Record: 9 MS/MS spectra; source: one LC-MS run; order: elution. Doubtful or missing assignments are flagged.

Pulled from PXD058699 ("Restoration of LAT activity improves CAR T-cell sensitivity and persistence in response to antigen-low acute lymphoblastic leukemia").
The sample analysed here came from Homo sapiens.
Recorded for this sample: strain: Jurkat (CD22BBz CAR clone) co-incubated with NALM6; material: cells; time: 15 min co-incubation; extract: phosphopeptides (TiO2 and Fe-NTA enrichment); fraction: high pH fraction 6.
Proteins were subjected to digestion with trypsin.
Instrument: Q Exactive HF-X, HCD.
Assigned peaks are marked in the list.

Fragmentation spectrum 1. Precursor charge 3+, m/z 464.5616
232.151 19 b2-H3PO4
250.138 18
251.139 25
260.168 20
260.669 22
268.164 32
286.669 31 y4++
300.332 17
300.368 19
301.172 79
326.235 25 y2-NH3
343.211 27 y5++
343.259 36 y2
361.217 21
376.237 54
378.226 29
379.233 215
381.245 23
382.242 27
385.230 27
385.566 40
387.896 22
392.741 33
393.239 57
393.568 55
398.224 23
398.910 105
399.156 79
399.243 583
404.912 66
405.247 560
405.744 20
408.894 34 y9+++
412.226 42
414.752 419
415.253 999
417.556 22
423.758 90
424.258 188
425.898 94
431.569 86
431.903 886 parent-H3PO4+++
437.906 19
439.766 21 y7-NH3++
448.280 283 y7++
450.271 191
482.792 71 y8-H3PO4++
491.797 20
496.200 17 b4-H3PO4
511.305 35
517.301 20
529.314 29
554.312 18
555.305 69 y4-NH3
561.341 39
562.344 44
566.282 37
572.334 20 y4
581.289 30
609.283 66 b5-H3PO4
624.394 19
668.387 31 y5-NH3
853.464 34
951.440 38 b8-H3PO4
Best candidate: S(+79.97)R(+6.02)S(+79.97)PLLNDR(+6.02)R(+6.02)
How sure: 95%
Competing matches: none

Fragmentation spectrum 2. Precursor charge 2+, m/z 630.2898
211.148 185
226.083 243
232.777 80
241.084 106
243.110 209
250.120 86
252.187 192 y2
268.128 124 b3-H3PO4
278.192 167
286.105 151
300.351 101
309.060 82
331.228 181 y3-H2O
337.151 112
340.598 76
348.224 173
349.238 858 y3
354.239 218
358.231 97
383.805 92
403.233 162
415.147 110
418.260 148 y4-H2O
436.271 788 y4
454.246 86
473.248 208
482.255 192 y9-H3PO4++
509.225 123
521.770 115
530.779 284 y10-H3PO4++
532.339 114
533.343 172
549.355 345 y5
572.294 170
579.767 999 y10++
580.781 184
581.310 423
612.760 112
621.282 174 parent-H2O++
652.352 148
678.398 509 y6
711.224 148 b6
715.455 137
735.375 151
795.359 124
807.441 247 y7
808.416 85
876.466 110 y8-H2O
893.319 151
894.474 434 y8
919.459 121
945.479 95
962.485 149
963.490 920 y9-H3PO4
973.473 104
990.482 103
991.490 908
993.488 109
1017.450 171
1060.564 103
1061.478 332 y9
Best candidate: TPS(+79.97)SEEISPTK(+4.03)
How sure: 95%
Competing matches: TPSS(+79.97)EEISPTK(+4.03) 5%
Positional isomers that this scan does not fully resolve.

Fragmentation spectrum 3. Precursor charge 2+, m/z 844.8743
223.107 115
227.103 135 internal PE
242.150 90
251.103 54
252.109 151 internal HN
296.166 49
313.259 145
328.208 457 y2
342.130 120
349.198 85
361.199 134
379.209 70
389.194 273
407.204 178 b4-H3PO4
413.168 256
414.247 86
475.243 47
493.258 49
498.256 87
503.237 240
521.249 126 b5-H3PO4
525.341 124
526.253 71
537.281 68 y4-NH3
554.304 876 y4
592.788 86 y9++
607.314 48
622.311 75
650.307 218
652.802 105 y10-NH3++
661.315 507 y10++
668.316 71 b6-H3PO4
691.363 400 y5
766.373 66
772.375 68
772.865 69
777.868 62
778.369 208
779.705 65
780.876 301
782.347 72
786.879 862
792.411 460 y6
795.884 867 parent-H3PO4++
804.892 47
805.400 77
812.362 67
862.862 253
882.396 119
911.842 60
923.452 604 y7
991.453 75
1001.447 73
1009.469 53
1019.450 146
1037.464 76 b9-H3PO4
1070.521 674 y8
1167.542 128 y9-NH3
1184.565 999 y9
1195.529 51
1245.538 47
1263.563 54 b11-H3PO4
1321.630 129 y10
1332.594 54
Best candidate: SS(+79.97)IHNFMTHPEFR(+6.02)
How sure: 50%
Competing matches: S(+79.97)SIHNFMTHPEFR(+6.02) 50%
Positional isomers that this scan does not fully resolve.

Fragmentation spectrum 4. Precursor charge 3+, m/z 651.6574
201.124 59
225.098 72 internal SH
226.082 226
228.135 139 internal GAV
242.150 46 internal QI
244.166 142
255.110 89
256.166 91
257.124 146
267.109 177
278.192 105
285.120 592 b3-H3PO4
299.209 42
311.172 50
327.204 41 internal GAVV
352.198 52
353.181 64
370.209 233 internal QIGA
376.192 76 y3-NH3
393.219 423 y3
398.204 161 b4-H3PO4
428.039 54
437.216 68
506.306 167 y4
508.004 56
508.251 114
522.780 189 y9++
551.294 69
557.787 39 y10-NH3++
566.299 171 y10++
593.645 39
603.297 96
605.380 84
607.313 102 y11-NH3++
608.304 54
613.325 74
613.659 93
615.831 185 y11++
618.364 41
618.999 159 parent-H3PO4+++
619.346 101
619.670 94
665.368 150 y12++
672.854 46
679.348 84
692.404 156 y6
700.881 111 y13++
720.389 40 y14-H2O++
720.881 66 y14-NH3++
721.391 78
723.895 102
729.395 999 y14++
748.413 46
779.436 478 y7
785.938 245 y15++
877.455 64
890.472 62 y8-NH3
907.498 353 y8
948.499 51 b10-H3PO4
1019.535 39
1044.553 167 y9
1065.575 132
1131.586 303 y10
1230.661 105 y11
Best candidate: SS(+79.97)QIGAVVSHQSSVIPDR(+6.02)
How sure: 55%
Competing matches: S(+79.97)SQIGAVVSHQSSVIPDR(+6.02) 40%
Positional isomers that this scan does not fully resolve.

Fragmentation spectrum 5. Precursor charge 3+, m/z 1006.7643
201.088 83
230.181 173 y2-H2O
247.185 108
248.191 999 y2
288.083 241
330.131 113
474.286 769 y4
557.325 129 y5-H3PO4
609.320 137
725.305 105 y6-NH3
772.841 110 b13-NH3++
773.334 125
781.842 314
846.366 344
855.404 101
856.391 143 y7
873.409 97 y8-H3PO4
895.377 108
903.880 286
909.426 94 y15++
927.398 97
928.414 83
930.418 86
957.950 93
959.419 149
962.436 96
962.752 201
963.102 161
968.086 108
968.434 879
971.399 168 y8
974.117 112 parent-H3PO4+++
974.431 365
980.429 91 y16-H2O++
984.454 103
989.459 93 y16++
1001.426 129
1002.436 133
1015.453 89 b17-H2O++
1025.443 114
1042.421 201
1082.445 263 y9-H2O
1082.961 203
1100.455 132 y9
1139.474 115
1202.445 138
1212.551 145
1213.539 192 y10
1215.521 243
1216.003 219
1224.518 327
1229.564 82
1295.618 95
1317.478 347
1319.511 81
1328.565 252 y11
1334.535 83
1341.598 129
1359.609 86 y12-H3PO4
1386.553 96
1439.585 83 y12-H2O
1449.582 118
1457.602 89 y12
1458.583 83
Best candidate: NGDFSENR(+6.02)DC(+57.02)DK(+4.03)LEDLEDNST(+79.97)PEPK(+4.03)
How sure: 80%
Competing matches: NGDFSENR(+6.02)DC(+57.02)DK(+4.03)LEDLEDNS(+79.97)TPEPK(+4.03) 10%
Positional isomers that this scan does not fully resolve.

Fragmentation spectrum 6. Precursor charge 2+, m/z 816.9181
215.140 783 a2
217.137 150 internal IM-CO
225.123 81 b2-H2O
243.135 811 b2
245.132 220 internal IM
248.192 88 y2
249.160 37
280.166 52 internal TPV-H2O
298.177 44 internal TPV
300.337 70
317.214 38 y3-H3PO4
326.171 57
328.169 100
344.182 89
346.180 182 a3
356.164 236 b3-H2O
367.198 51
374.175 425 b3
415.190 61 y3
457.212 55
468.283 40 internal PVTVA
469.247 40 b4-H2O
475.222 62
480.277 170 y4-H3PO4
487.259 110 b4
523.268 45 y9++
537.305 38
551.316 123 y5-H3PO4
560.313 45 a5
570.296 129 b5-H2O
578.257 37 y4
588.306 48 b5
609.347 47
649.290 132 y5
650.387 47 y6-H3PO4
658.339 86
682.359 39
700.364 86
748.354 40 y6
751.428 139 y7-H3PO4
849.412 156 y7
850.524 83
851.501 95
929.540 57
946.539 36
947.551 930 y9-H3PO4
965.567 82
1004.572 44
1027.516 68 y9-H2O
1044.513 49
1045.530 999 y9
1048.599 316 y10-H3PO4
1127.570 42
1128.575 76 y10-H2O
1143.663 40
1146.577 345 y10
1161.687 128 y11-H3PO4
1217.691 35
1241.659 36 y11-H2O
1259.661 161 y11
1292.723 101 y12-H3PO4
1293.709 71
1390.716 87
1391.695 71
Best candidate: EIMLTPVTVAYS(+79.97)PK(+4.03)
How sure: 99%
Competing matches: none

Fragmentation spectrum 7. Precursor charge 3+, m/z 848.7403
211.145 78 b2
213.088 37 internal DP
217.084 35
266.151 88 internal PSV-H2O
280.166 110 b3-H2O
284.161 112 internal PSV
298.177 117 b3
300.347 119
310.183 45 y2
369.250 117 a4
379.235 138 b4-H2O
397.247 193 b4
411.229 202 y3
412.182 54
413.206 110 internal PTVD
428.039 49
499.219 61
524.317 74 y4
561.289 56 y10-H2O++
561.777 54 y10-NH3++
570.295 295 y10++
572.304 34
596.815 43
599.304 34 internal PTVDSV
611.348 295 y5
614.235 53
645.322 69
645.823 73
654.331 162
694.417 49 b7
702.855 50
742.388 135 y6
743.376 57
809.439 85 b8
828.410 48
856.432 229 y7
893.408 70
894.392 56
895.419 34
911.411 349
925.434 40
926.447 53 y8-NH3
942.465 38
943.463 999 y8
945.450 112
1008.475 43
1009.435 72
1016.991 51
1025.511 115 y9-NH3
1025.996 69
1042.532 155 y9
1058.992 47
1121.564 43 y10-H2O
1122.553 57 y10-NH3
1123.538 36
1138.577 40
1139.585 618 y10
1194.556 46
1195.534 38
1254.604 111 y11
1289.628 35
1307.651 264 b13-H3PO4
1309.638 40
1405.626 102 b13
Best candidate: LPSVPTVDSVS(+79.97)QDPVSNMSITER(+6.02)
How sure: 55%
Competing matches: LPSVPTVDS(+79.97)VSQDPVSNMSITER(+6.02) 45%
Positional isomers that this scan does not fully resolve.

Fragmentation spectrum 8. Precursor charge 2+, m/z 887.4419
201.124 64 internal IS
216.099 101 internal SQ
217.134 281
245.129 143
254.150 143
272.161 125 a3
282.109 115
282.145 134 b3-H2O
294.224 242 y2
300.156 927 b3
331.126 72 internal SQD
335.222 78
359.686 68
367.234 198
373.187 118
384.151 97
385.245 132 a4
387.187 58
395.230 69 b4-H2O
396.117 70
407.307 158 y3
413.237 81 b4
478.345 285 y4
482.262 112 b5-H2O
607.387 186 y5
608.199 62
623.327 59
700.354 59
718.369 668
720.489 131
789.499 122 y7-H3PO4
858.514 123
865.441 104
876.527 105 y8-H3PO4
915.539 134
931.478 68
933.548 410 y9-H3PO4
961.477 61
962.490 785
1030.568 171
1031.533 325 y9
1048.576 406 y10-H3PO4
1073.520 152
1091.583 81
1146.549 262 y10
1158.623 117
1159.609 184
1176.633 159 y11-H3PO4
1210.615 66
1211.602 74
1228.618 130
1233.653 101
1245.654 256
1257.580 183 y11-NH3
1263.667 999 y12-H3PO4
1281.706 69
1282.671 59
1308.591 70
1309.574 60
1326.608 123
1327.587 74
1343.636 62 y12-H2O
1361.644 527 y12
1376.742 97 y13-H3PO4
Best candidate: EGLISQDGSS(+79.97)LEALLR(+6.02)
How sure: 85%
Competing matches: EGLISQDGS(+79.97)SLEALLR(+6.02) 10%
Positional isomers that this scan does not fully resolve.

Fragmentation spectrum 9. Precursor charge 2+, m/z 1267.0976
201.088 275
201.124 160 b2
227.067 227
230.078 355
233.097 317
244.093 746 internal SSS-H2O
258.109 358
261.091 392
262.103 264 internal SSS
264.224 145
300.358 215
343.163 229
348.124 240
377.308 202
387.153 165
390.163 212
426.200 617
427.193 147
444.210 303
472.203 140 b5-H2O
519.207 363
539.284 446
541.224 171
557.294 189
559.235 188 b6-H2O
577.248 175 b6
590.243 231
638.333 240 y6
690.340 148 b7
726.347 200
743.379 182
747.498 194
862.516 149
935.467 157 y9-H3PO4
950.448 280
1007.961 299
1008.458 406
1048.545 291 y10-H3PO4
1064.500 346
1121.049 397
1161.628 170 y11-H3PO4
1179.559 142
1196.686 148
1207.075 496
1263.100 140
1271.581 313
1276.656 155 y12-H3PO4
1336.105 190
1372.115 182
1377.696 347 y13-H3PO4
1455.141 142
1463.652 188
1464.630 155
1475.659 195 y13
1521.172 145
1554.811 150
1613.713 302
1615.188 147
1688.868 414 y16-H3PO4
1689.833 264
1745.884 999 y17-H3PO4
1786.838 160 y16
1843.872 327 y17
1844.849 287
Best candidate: LSSSDSIGPDVTDILS(+79.97)DIAEEASK(+4.03)
How sure: 65%
Competing matches: LSSSDSIGPDVTDILSDIAEEAS(+79.97)K(+4.03) 20%
Positional isomers that this scan does not fully resolve.